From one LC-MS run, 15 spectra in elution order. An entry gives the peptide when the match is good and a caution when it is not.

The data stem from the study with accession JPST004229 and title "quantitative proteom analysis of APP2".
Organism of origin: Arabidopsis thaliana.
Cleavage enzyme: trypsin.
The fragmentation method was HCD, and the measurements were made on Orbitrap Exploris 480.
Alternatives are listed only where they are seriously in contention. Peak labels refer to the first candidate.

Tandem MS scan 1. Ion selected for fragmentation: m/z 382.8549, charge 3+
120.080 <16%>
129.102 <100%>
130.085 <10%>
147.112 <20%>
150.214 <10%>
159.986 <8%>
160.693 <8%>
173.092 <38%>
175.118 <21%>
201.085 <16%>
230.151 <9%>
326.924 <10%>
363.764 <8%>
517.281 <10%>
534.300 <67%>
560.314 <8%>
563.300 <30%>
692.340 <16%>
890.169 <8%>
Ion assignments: no assignments
Candidate peptides: none found

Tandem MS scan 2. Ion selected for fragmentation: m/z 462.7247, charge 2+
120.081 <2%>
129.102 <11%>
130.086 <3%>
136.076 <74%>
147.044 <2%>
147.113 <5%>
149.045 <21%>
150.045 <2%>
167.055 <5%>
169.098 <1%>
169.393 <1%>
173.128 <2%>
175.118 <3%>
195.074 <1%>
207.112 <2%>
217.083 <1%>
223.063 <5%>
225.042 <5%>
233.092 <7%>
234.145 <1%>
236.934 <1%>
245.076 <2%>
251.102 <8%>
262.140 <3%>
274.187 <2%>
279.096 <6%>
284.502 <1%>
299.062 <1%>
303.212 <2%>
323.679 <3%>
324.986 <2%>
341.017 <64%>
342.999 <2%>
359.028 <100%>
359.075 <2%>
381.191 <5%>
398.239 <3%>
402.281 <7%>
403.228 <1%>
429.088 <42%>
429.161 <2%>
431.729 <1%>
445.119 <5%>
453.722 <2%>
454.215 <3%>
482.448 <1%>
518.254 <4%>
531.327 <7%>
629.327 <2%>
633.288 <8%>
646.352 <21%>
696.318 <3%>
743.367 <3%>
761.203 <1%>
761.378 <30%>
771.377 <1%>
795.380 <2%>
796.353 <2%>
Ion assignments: no assignments
Candidate peptides: no confident match

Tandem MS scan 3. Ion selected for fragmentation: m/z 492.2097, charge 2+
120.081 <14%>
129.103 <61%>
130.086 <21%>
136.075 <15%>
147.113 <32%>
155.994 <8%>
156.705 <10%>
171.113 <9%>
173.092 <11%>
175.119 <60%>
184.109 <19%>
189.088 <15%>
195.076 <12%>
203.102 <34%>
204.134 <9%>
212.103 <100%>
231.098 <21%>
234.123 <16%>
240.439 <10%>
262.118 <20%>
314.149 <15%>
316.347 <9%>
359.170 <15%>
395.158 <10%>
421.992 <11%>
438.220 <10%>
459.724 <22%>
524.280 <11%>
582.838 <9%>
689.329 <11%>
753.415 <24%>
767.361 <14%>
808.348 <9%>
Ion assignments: no assignments
Candidate peptides: not identified

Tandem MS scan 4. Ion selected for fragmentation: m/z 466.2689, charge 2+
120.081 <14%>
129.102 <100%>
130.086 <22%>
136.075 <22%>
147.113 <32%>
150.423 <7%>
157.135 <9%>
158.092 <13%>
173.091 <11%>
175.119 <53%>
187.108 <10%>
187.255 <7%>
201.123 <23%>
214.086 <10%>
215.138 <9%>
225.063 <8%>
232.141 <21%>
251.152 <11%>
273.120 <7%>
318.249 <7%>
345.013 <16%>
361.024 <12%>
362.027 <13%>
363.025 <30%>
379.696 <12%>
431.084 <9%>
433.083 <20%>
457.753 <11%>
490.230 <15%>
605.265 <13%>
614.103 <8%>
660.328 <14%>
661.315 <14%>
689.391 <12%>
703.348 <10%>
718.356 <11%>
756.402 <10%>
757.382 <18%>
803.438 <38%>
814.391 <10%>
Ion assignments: no assignments
Candidate peptides: none found

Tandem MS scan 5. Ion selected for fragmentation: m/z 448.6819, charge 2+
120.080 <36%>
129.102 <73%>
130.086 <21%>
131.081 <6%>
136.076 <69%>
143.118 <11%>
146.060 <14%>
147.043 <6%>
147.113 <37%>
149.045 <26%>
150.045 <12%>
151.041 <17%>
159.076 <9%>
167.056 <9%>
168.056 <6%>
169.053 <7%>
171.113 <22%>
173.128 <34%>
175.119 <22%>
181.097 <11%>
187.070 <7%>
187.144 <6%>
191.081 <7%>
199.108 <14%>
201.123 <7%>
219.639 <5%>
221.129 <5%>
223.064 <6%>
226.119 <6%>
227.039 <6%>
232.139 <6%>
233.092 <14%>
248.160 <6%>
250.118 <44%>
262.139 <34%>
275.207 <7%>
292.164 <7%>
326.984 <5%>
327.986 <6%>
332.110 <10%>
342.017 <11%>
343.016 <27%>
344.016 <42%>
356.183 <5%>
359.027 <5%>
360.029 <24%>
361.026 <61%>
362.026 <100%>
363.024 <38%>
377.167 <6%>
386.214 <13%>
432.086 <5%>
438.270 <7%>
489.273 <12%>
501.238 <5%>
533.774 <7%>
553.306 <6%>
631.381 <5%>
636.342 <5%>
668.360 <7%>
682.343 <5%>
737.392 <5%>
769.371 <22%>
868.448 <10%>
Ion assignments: no assignments
Candidate peptides: unidentified

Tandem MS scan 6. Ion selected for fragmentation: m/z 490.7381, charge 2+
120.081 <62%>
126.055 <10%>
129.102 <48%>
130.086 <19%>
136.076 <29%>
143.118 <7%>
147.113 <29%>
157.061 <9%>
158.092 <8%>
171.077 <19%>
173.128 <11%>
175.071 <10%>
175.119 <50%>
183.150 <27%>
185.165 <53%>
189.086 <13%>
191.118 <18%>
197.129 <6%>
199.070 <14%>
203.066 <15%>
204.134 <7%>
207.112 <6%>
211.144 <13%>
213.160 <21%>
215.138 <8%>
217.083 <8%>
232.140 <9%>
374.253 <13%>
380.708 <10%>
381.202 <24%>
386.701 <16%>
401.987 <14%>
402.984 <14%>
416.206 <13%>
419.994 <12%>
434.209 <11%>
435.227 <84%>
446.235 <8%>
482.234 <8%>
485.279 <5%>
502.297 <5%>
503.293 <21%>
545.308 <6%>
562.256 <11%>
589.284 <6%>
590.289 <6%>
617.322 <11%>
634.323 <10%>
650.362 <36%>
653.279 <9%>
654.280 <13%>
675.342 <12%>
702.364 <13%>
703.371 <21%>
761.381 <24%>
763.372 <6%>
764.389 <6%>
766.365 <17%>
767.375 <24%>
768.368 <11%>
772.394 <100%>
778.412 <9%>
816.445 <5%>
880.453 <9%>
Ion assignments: y1 at 147.113; y4 at 502.297; y5 at 617.322; y6 at 764.389; b2 at 217.083; y1-H2O at 129.102; y1-NH3 at 130.086; y4-NH3 at 485.279; b2-H2O at 199.070; a2 at 189.086; immonium F at 120.081
Candidate peptides:
#1 ESFDNQLK 85%
#2 something unlisted 15%
Chemical formula: C42H65N11O16
Theoretical neutral mass: 979.4611 Da
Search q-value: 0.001
Order not shown by the fragments: E1-S2, N5-L7

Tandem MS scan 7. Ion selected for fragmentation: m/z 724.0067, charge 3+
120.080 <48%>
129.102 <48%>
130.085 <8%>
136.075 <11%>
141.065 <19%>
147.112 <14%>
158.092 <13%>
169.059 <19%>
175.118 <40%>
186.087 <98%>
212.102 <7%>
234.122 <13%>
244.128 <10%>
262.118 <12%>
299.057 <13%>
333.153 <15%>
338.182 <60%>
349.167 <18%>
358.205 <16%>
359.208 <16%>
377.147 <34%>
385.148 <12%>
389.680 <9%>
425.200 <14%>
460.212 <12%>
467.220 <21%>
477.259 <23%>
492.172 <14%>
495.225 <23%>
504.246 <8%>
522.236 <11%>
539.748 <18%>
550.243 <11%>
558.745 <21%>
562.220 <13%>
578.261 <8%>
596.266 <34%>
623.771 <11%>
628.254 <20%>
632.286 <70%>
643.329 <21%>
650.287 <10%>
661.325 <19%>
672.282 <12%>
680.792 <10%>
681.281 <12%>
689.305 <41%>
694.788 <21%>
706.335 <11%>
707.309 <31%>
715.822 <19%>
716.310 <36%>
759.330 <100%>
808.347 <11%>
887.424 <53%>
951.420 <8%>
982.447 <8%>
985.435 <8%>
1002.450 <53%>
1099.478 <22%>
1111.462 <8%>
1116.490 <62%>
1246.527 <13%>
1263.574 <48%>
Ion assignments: y1 at 175.118; y7 at 661.325; y8 at 808.347; b4 at 522.236; b5 at 650.287; b6 2+ at 389.680; b7 2+ at 425.200; b10 2+ at 539.748; y1-NH3 at 158.092; b3-NH3 at 377.147; b5-H2O at 632.286; b8-NH3 2+ at 460.212; b9-H2O 2+ at 495.225
Candidate peptides:
#1 HQQQQQASAAAAAAM[+15.9949]GEASAAR 55%
#2 something unlisted 45%

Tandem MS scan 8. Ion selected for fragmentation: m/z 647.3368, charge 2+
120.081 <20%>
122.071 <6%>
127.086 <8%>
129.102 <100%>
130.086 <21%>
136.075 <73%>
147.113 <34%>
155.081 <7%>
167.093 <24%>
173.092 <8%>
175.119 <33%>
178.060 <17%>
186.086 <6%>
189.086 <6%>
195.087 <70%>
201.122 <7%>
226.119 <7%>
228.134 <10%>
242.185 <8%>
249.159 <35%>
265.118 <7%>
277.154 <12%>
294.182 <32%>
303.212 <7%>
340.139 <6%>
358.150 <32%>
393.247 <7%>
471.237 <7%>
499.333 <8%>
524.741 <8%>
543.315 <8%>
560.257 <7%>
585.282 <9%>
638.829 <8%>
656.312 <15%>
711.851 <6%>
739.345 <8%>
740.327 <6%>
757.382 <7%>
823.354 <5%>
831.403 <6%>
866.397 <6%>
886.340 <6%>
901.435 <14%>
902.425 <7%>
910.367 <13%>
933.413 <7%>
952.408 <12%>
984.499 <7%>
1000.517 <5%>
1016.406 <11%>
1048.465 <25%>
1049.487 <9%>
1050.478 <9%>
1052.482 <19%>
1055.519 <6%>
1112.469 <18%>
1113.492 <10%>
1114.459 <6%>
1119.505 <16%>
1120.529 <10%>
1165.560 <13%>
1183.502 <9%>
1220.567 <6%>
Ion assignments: no assignments
Candidate peptides: not identified

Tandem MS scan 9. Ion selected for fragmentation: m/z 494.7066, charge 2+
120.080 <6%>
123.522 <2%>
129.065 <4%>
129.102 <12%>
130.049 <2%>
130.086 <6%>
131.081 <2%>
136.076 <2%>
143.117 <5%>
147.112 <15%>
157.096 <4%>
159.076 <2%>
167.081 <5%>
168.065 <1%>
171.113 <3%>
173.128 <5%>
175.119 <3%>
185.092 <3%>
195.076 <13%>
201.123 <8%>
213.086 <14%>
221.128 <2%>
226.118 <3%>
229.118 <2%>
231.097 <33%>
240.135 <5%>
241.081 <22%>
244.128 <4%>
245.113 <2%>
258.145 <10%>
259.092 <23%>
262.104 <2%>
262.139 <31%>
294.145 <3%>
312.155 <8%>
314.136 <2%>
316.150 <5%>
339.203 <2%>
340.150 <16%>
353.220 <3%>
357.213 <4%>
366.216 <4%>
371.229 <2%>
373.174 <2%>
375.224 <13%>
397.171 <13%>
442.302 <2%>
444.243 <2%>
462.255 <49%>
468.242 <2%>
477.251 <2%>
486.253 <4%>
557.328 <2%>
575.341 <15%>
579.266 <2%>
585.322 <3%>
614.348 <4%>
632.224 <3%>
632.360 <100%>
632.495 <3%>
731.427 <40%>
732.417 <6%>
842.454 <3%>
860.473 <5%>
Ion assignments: no assignments
Candidate peptides: no reliable match
Several fragments fit a peptide of similar m/z: EEVGLSLDK [z=2] - y1 at 147.112; b2 at 259.092; y2 at 262.139; y3 at 375.224; y4 at 462.255; y5 at 575.341; y6 at 632.360; y7 at 731.427; y8 at 860.473

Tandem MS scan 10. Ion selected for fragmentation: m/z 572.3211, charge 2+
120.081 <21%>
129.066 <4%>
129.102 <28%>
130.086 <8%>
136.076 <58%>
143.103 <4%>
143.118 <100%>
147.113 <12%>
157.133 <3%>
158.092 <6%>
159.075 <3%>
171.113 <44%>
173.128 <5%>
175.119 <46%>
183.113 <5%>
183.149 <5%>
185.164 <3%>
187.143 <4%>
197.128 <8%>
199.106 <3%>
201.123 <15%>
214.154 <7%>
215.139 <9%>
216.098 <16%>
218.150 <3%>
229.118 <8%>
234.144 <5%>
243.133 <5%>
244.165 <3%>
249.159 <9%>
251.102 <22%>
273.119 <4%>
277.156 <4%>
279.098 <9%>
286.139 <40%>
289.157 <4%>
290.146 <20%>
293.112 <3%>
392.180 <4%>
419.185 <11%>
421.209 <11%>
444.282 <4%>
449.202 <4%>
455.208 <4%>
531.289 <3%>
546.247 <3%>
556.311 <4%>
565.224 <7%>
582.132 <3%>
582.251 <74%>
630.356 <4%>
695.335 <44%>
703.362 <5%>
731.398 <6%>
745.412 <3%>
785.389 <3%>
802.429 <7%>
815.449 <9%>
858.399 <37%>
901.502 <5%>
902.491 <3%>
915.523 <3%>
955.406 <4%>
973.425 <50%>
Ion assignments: y1 at 175.119; y2 at 289.157; y4 at 531.289; y5 at 630.356; y6 at 731.398; y7 at 802.429; y8 at 901.502; b2 at 243.133; y1-NH3 at 158.092; a2 at 215.139
Candidate peptides:
#1 EIVATVIENR 65%
#2 something unlisted 35%

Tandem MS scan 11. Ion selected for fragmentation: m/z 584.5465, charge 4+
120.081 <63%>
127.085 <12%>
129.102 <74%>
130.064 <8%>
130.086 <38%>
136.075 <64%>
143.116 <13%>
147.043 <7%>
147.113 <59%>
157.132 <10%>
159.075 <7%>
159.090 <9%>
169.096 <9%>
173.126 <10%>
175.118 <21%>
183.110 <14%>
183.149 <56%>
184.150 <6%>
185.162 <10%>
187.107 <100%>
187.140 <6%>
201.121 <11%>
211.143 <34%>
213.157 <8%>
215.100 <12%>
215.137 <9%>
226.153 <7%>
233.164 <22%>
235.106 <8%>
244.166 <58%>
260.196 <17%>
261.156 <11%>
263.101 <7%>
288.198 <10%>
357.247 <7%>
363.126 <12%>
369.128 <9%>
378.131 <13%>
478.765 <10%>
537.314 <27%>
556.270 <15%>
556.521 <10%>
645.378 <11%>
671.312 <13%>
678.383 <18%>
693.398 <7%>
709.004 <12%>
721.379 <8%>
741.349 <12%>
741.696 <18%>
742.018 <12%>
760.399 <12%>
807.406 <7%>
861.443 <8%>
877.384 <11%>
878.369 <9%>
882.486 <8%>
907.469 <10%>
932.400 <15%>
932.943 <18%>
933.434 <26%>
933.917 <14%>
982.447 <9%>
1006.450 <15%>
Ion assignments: no assignments
Candidate peptides: no peptide assigned

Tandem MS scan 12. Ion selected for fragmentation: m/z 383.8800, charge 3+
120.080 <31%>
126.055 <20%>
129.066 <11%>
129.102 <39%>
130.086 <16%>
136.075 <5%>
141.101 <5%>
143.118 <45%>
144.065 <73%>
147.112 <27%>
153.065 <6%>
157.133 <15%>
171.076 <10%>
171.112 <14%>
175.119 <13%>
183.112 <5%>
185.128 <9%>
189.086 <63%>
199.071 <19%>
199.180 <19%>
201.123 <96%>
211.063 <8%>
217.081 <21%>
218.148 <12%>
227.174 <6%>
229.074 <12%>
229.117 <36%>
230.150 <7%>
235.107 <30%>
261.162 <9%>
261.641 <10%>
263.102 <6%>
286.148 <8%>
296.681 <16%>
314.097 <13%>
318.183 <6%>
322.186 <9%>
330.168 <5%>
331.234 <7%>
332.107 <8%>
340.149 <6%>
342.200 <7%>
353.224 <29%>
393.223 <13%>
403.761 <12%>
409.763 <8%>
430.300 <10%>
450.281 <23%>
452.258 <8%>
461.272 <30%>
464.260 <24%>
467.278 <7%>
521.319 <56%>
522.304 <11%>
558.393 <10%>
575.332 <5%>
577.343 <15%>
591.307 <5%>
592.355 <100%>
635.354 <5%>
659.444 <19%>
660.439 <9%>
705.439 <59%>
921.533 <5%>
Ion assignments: no assignments
Candidate peptides: no peptide assigned

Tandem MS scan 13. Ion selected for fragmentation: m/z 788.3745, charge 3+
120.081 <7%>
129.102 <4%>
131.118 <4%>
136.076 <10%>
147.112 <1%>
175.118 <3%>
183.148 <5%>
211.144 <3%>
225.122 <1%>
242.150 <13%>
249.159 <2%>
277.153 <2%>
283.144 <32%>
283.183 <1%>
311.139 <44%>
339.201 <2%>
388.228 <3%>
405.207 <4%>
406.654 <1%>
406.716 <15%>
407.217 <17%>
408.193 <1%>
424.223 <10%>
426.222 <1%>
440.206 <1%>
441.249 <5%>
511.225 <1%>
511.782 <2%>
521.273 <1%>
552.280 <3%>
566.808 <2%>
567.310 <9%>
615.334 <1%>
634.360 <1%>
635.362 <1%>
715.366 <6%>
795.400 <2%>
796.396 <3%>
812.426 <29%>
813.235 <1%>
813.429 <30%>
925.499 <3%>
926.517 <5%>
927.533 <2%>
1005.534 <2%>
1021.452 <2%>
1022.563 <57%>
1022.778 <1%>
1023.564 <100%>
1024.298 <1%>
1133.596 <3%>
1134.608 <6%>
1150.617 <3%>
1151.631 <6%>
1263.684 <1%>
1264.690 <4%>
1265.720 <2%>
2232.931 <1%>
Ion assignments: no assignments
Candidate peptides: no peptide assigned
Several fragments fit a peptide of similar m/z: FYLQPLPPTEAAAR [z=2] - y1 at 175.118; b2 at 311.139; y4 at 388.228; b3 at 424.223; b4 at 552.280; y8 at 812.426; y10 at 1022.563; y11 at 1150.617

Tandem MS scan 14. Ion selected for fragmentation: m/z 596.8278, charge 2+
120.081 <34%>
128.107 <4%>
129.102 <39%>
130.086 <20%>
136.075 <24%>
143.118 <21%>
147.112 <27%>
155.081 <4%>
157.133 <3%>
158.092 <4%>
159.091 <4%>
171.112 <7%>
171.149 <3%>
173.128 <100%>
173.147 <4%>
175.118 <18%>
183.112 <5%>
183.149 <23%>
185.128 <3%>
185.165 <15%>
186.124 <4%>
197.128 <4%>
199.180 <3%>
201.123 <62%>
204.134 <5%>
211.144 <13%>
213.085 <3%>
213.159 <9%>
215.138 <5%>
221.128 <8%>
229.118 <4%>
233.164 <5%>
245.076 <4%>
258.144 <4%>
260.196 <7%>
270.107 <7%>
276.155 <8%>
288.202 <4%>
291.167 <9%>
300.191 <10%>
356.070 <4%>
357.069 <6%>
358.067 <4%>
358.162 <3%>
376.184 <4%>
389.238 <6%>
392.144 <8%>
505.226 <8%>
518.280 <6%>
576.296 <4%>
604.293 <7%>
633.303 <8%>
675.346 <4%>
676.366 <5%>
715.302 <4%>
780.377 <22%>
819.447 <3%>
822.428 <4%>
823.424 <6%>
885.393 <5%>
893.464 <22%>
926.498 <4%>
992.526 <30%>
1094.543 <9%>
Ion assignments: no assignments
Candidate peptides: no confident match

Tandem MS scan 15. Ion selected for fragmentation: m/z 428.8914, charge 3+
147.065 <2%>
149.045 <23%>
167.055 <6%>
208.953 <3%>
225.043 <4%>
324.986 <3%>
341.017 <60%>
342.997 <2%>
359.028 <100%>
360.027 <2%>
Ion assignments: no assignments
Candidate peptides: not identified